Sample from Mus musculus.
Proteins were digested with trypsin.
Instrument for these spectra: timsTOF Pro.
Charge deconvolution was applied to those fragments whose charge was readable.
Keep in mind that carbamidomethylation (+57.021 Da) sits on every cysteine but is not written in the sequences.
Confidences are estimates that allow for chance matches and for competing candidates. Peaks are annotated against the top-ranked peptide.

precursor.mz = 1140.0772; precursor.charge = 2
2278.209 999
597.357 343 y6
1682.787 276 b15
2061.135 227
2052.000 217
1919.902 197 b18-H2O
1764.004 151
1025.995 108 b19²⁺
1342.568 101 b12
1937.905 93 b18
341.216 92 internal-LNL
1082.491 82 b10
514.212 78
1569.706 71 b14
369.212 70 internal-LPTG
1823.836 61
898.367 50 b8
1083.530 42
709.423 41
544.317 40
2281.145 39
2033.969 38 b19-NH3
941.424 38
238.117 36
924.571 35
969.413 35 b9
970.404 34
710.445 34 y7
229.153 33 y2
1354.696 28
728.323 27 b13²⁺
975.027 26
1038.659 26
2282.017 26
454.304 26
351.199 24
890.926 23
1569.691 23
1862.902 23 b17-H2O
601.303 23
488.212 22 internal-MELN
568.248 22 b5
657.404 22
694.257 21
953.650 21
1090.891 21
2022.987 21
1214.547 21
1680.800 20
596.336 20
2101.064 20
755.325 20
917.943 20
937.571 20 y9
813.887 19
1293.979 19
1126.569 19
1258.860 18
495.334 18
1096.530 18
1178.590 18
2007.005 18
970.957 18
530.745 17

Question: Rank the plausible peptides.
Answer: HLEGMSDQAIMELNLPTGIPI (confidence 99%)

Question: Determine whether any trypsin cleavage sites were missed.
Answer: There are none.

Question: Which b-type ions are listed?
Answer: b5, b8, b9, b10, b12, b13, b14, b15, b18 and b19.

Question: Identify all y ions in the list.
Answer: y2, y6, y7 and y9.